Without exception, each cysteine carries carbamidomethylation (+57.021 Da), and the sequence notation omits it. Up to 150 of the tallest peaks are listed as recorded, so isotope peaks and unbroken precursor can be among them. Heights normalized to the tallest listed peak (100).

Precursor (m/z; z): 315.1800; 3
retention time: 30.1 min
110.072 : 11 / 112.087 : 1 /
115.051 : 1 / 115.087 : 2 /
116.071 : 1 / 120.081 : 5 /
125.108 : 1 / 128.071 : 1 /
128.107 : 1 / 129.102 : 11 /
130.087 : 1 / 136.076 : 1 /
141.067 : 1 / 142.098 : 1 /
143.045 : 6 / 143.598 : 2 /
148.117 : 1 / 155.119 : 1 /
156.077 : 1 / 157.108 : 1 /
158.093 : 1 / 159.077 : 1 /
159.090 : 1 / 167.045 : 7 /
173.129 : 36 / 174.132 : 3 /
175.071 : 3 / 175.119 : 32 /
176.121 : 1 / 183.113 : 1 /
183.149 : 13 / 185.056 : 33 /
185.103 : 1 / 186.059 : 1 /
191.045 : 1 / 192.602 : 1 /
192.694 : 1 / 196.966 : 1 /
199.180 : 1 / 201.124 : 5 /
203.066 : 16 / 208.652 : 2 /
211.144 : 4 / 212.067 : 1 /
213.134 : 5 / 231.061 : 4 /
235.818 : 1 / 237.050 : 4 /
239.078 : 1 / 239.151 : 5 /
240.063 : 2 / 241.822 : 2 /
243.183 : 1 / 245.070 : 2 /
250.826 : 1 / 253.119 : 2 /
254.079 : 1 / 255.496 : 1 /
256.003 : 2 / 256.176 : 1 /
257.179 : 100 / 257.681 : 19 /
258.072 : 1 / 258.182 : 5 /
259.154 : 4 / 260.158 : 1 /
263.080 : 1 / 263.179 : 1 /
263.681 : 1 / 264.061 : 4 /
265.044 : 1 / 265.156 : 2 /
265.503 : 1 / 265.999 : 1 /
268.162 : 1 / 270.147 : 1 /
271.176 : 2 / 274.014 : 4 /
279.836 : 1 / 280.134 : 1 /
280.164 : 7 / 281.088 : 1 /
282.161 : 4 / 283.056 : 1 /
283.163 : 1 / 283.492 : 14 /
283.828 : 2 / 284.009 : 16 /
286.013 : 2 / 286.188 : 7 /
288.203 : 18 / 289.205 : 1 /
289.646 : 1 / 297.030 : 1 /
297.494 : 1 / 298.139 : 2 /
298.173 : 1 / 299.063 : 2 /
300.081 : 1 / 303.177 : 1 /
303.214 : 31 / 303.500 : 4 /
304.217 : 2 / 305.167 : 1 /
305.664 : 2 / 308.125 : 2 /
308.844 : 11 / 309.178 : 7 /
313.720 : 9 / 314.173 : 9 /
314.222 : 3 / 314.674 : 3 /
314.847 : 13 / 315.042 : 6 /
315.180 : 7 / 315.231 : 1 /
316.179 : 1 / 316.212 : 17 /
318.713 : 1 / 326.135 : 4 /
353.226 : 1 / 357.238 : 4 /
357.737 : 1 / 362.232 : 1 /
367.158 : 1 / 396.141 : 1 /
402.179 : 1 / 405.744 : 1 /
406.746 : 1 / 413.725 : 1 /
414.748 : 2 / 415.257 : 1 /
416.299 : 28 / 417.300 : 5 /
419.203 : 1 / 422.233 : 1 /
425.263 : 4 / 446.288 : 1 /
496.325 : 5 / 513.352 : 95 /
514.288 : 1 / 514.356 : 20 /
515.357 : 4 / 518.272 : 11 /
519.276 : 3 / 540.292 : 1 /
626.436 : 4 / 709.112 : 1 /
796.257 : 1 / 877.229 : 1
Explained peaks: 175.119 is y1, 303.214 is y2, 416.299 is y3, 208.652 is y3²⁺, 513.352 is y4, 257.179 is y4²⁺, 626.436 is y5, 357.238 is y6²⁺, 414.748 is y7²⁺, 231.061 is b2, 157.108 is y1-H2O, 158.093 is y1-NH3, 286.188 is y2-NH3, 143.598 is y2-NH3²⁺, 496.325 is y4-NH3, 405.744 is y7-H2O²⁺, 300.081 is b3-H2O, 203.066 is a2, 315.180 is parent³⁺, 173.129 is internal SL-CO, 183.113 is internal SL-H2O, 183.149 is internal LP-CO, 201.124 is internal SL, 211.144 is internal LP, 112.087 is immonium R-NH3, 174.132 is internal SL-CO isotope, 176.121 is y1 isotope, 257.681 is y4²⁺ isotope, 258.182 is y4²⁺ 2nd isotope, 304.217 is y2 isotope, 357.737 is y6²⁺ isotope, 417.300 is y3 isotope, 514.356 is y4 isotope, 515.357 is y4 2nd isotope
Top candidate: DDSLPIKR
ID confidence: high, 99%
PTMs: none
Precursor mass error: +5.0 ppm
Intensity explained: 56%
Bonds covered: 7 of 7
Measured neutral mass: 942.518 Da
Stretches of unproven order: none

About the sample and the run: Material from Homo sapiens was analysed. Protease: trypsin. MS2 fragmentation method: HCD.